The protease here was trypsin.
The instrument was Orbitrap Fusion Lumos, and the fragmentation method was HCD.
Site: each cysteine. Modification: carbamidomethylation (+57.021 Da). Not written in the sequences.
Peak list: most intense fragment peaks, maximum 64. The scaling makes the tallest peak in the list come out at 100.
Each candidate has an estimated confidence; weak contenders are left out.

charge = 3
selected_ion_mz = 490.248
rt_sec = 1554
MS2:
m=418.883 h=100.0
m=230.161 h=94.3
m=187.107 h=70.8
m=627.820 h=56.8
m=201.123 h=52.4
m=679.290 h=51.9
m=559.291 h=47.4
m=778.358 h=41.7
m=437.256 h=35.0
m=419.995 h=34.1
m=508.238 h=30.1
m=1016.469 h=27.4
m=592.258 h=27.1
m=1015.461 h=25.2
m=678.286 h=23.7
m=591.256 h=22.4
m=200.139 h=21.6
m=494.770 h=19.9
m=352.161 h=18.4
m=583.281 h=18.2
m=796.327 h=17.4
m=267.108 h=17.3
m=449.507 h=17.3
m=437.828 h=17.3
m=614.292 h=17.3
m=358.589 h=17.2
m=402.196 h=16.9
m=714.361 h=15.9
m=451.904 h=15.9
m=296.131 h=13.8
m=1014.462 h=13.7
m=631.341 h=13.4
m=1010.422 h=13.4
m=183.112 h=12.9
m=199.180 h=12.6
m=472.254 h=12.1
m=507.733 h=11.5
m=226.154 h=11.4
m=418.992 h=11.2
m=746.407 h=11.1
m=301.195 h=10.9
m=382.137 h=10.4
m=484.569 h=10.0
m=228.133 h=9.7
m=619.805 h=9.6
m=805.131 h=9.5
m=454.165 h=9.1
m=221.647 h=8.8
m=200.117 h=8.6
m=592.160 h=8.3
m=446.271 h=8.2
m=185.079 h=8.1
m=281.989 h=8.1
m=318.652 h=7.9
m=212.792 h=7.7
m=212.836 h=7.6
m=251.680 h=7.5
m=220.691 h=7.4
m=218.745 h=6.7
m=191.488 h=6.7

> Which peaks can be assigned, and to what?
187.107 a2 | 221.647 y3-NH3++ | 230.161 y3++ | 352.161 b3 | 382.137 internal HED | 418.883 y9+++ | 437.256 y6++ | 451.904 y10+++ | 484.569 precursor-NH3+++ | 494.770 y7++ | 559.291 y8++ | 627.820 y9++ | 1010.422 b8

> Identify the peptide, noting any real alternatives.
* DVHEDWLDKRR [near certain, 99%]